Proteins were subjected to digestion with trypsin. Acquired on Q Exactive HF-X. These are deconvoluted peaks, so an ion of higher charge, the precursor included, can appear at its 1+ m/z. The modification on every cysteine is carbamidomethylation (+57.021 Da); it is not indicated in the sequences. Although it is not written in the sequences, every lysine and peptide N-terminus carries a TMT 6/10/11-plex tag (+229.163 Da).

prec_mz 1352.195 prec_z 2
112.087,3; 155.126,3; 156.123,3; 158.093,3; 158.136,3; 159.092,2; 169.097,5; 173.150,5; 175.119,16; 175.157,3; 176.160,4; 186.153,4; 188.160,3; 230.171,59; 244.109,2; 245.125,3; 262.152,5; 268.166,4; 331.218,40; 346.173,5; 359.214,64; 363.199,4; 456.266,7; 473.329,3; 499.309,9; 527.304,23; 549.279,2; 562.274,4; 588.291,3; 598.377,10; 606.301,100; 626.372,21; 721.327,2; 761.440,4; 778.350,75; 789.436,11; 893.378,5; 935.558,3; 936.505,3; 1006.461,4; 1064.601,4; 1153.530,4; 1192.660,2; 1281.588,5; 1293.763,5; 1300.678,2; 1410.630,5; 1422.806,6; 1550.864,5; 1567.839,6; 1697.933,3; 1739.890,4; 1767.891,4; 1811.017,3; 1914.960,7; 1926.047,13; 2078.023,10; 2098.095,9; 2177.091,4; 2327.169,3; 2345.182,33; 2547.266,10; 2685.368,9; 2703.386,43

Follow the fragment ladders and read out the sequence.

The 2+ precursor ion, m/z 1352.195, has neutral mass 2702.375 Da.

Reading the y ions from the C-terminus, with water plus a proton (19.018) as the start:
y1 175.119: +156.101 = R
y2 262.152: +87.033 = S
y3 363.199: +101.047 = T
y4 549.279: +186.080 = W
y5 606.301: +57.022 = G
y6 721.327: +115.026 = D
y7 778.350: +57.023 = G
y8 893.378: +115.028 = D
y9 1006.461: +113.083 = L/I
y10 1153.530: +147.069 = F
y11 1281.588: +128.058 = Q
y12 1410.630: +129.042 = E
y13 1767.891: +357.261 = K(+229.16)
y14 1914.960: +147.069 = F
y15 2078.023: +163.063 = Y
y16 2177.091: +99.068 = V
y18 2345.182: +168.091 = a gap that may be A + P (this step gives no order)
Delta (MH+ - last y): 358.20 = E with the terminal +229.16

b ladder (N-terminus first), start = proton (1.007):
b1 359.214: +358.207 = E with the terminal +229.16
b2 456.266: +97.052 = P
b3 527.304: +71.038 = A
b4 626.372: +99.068 = V
b5 789.436: +163.064 = Y
b6 936.505: +147.069 = F
b7 1293.763: +357.258 = K(+229.16)
b8 1422.806: +129.043 = E
b9 1550.864: +128.058 = Q
b10 1697.933: +147.069 = F
b11 1811.017: +113.084 = L/I
b12 1926.047: +115.030 = D
b14 2098.095: +172.048 = a gap that may be D + G (this step gives no order)

The matched sequence, EPAVYFKEQFLDGDGWTSR, has a theoretical mass of 2702.375 Da. The ladders do not distinguish L from I.

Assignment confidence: 99%
Matched peaks: imm. R-NH3 = 112.087, y1-NH3 = 158.093, imm. W = 159.092, int(PA) = 169.097, y1 = 175.119, intact tag = 230.171, int(GW) = 244.109, y2-NH3 = 245.125, y2 = 262.152, int(PAV) = 268.166, a1 = 331.218, y3-NH3 = 346.173, b1 = 359.214, y3 = 363.199, b2 = 456.266, a3 = 499.309, b3 = 527.304, y4 = 549.279, y5-H2O = 588.291, a4 = 598.377, y5 = 606.301, b4 = 626.372, y6 = 721.327, a5 = 761.440, y7 = 778.350, b5 = 789.436, y8 = 893.378, int(PAVYFK) = 935.558, b6 = 936.505, y9 = 1006.461, y10 = 1153.530, y11 = 1281.588, b7 = 1293.763, y12 = 1410.630, b8 = 1422.806, b9 = 1550.864, b10 = 1697.933, y13 = 1767.891, b11 = 1811.017, y14 = 1914.960, b12 = 1926.047, y15 = 2078.023, b14 = 2098.095, y16 = 2177.091, y18-H2O = 2327.169, y18 = 2345.182, p = 2703.386